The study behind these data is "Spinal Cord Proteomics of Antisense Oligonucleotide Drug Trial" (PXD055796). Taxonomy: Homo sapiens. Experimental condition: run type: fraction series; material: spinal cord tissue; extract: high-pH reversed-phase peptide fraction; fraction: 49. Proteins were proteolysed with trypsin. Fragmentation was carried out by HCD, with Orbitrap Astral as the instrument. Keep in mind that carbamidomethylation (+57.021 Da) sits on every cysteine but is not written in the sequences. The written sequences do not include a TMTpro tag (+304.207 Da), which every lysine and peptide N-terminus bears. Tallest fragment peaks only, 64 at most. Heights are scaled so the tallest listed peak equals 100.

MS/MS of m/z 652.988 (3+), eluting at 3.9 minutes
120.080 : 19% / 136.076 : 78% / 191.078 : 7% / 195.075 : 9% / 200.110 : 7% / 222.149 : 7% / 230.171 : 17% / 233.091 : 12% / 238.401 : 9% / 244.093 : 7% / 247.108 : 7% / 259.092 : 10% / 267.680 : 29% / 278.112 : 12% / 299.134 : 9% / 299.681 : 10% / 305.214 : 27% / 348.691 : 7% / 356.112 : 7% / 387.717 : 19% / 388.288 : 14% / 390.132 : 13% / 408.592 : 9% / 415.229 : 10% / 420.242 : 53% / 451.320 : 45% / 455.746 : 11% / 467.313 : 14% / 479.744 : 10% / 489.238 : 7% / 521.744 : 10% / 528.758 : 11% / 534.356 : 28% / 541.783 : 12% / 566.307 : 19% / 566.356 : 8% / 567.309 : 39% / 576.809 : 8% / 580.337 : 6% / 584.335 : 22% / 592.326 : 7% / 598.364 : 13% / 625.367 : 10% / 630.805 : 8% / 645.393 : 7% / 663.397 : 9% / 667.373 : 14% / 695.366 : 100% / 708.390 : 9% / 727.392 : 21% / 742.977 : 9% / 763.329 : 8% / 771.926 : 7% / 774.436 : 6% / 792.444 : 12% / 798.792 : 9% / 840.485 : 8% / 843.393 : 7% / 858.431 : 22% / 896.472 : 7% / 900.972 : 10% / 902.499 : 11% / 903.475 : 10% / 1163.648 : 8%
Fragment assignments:
451.320,y1 +K
299.681,y2++ +M(ox)
727.392,y3 +E
420.242,b1 +D
567.309,b2 +F
695.366,b3 +Q
858.431,b4 +Y
534.356,y2-CH4SO
267.680,y2-CH4SO++
663.397,y3-CH4SO
792.444,y4-CH4SO
667.373,a3
244.093,int NE
259.092,int EE
278.112,int YN
120.080,immonium F
136.076,immonium Y
305.214,intact tag
Top hit: DFQYNEEEM(ox)K [99%]
PTMs: oxidation on M9 | Intensity explained: 54% | Bond coverage: 7 of 9 | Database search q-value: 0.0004 | Protein's organism: Homo sapiens | Stretches of unproven order: N5-E7